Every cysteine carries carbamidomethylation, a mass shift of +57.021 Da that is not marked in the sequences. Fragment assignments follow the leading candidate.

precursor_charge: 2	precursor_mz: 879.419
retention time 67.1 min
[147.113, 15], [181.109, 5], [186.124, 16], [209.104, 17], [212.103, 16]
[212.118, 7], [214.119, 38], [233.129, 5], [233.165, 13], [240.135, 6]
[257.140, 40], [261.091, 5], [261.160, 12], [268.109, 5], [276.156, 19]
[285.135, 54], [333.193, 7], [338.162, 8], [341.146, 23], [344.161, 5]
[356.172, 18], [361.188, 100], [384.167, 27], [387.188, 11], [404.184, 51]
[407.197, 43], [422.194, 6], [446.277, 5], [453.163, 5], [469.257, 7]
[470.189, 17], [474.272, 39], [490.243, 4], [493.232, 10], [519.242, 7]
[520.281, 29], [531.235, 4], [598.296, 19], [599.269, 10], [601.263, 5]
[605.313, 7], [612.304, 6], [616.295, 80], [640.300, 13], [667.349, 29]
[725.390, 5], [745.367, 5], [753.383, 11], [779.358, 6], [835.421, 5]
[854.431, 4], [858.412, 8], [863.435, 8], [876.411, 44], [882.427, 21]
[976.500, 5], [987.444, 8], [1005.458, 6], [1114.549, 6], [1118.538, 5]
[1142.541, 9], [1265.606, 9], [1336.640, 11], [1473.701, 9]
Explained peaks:
616.295: y5+
285.135: b2+
404.184: b3-H2O+
876.411: y7+
257.140: a2+
341.146: internal PNE
882.427: b7+
276.156: y2+
356.172: internal FHA
209.104: internal HA
470.189: internal PNEE
212.103: internal PN
147.113: y1+
233.165: internal FL-CO
640.300: b5+
261.160: internal FL
753.383: b6+
387.188: y3-H2O+
1336.640: y11+
599.269: y5-NH3+
493.232: b4+
1265.606: y10+
1473.701: y12+
1142.541: b9+
987.444: y8-H2O+
519.242: y4+
469.257: internal HAFL
779.358: y6+
422.194: b3+
1005.458: y8+
612.304: a5+
1114.549: a9+
1118.538: y9+
601.263: internal PYPNE
181.109: internal HA-CO
725.390: a6+
854.431: a7+
490.243: b8++
Best match: HFHAFLEPYPNEEK - almost certain
Chemical formula: C83H112N20O23 | Intensity explained: 58% | Species: Fusobacterium nucleatum | Observed mass: 1756.823 Da

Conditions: The sample was taken from Fusobacterium nucleatum subsp. nucleatum ATCC 23726. Conditions of this sample: strain: ATCC 23726; material: cells; genome: NZ_CP028109.1. Digestion: trypsin. Measured on Orbitrap Fusion (HCD).